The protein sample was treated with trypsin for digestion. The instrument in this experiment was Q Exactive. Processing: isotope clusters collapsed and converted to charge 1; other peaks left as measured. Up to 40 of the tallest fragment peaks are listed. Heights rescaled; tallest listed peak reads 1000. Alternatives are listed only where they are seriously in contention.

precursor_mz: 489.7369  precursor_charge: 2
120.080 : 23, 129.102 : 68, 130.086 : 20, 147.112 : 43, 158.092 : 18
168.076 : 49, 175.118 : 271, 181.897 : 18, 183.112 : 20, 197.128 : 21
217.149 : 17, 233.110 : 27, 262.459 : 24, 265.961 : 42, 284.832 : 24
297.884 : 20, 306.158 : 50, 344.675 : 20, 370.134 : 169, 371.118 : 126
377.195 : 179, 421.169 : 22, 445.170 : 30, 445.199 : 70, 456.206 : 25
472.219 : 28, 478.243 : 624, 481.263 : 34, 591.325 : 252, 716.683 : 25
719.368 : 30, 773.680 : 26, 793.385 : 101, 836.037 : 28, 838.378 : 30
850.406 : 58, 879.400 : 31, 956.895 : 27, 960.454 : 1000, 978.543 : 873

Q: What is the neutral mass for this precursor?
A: Multiplying (m/z − 1.00728) by 2 gives a neutral mass of 977.459 Da.

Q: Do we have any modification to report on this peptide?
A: Negative.

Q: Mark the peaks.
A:
ion	m/z
y1	175.118
y2	306.158
y3	377.195
y4	478.243
y5	591.325
y7	793.385
y8	850.406
y6-H2O^2	344.675
b2-H2O	168.076
b4-H2O	370.134
b4-NH3	371.118
a2	158.092

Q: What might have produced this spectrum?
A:
1) QGSDITAMR - 99%